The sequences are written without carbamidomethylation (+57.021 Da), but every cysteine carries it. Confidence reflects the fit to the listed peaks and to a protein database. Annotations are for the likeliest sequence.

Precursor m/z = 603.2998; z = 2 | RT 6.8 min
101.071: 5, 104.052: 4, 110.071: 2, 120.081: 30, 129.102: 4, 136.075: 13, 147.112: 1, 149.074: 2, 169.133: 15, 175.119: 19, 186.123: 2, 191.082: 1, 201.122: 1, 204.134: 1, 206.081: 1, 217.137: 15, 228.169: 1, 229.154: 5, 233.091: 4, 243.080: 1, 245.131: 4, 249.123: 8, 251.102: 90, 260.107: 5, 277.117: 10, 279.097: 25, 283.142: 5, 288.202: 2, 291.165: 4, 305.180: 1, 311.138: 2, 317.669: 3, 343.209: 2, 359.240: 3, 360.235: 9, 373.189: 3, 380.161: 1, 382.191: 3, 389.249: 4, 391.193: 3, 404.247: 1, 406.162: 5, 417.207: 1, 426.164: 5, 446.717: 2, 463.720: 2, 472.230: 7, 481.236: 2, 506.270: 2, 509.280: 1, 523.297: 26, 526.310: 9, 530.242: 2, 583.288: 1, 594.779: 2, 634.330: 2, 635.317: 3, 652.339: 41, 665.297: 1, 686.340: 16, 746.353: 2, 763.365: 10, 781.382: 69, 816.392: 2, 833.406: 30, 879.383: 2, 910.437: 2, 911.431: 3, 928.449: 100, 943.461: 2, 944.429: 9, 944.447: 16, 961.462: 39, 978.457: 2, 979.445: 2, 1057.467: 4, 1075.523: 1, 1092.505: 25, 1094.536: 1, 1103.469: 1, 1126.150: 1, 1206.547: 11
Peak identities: immonium Q 101.07, immonium M 104.05, immonium H 110.07, immonium F 120.08, y1 175.12, a2 217.14, b2 245.13, y2 288.20, b3 373.19, y3 389.25, y6^2 417.21, y7-H2O^2 472.23, y7^2 481.24, y4-NH3 509.28, y4 526.31, p-NH3^2 594.78, y5 686.34, y6 833.41, y7-H2O 943.46, y7-NH3 944.45, y7 961.46, y8 1092.51
Putative IDs:
  IMQFCHTLR, probability 0.99
Modified residues: only the fixed ones | Calculated monoisotopic mass: 1204.5845 Da | Error: +0.4 ppm | Bond coverage: 8 of 8 | Measured neutral mass: 1204.585 Da | Residues the ladder does not order: none

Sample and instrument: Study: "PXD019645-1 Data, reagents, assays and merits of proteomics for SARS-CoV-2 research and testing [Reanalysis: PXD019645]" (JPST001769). The protease here was trypsin. Acquisition instrument: Orbitrap Fusion Lumos.